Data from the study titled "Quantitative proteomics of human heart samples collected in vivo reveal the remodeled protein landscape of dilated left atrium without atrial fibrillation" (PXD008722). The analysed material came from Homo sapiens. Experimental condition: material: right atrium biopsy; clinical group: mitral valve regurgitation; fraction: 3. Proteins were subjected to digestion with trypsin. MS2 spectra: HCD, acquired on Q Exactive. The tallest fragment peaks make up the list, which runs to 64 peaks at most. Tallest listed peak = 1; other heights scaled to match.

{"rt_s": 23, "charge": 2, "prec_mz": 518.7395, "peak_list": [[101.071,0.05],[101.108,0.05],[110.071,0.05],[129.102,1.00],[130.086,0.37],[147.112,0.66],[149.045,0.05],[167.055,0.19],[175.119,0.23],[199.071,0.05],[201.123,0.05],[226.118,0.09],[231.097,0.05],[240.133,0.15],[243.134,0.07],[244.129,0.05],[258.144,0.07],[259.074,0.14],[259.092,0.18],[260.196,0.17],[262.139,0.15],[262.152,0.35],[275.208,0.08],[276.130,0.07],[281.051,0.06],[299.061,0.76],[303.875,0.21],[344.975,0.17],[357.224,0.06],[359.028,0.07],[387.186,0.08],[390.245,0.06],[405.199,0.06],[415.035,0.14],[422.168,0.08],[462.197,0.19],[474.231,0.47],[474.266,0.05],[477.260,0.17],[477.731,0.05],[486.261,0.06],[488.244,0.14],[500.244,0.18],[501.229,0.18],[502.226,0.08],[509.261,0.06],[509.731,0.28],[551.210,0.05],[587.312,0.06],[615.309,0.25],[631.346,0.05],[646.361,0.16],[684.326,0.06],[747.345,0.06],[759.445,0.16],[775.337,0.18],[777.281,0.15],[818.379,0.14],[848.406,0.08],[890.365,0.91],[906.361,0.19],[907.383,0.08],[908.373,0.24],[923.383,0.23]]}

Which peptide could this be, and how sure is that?
ISREEC(cam)DK
Confidence: high

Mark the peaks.
y1-H2O 129.102, b7 890.365, y1 147.112, y1-NH3 130.086, precursor-H2O 2+ 509.731, b5 615.309, y7 923.383, y7-NH3 906.361, y7 2+ 462.197, b6 775.337, y2 262.139, y3 422.168, internal-SREE 502.226, a5 587.312, b3 357.224, a6 747.345, b4 486.261, y4 551.210, y2-H2O 244.129, b2 201.123, imm. K 101.108

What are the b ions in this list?
b2, b3, b4, b5, b6 and b7.

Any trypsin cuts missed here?
Count: 1. Location: after R3.

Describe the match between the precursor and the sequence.
m/z (calc) = 518.7400; error = -1.0 ppm.